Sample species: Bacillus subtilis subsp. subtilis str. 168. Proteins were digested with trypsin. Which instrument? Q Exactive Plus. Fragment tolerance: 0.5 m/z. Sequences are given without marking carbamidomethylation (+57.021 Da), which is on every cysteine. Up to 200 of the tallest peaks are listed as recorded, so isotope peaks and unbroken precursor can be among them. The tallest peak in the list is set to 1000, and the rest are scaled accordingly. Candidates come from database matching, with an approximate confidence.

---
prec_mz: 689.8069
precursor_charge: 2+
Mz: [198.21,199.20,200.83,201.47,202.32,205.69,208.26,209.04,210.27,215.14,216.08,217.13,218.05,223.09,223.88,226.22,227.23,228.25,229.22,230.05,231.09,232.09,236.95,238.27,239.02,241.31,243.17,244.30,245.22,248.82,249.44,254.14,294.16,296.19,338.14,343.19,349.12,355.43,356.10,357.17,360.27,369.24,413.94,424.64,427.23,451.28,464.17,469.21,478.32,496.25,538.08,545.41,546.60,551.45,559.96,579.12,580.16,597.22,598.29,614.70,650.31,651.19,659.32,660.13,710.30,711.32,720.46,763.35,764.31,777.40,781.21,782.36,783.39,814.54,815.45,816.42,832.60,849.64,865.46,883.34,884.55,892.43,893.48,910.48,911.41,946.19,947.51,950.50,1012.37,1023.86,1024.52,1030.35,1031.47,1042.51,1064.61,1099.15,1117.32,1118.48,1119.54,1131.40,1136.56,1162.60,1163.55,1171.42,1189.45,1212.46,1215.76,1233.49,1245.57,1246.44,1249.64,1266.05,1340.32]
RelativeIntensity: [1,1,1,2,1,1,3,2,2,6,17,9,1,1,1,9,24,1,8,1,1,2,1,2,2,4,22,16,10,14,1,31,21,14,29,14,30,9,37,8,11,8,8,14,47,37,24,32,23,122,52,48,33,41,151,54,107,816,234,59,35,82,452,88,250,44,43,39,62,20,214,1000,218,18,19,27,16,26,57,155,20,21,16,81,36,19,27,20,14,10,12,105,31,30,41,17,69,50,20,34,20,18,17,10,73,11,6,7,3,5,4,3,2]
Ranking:
  IEPEEALTM[Oxidation]TND (prob. 99%)
Calculated mass: 1377.5970 Da
Precursor error: +1.6 ppm
Cleavages seen: 8 of 11
Protein match: Uncharacterized protein YabN (yabN, P37556)
Residues: 436-447
Organism: Bacillus subtilis
Specificity: one end was not made by the enzyme
Order not shown by the fragments: I1-E2, P3-E4, N11-D12
Fragment matches: 243.17 b2, 349.12 y3, 451.28 b4-H2O, 469.21 b4, 496.25 y4, 579.12 y5-H2O, 580.16 b5-H2O or y5-NH3, 597.22 y5, 651.19 b6-H2O, 710.30 y6, 711.32 y6 isotope, 763.35 y7-H2O, 781.21 y7, 782.36 b7, 783.39 b7 isotope, 865.46 b8-H2O, 883.34 b8, 892.43 y8-H2O, 910.48 y8, 911.41 y8 isotope, 1030.35 b9, 1031.47 b9 isotope, 1131.40 b10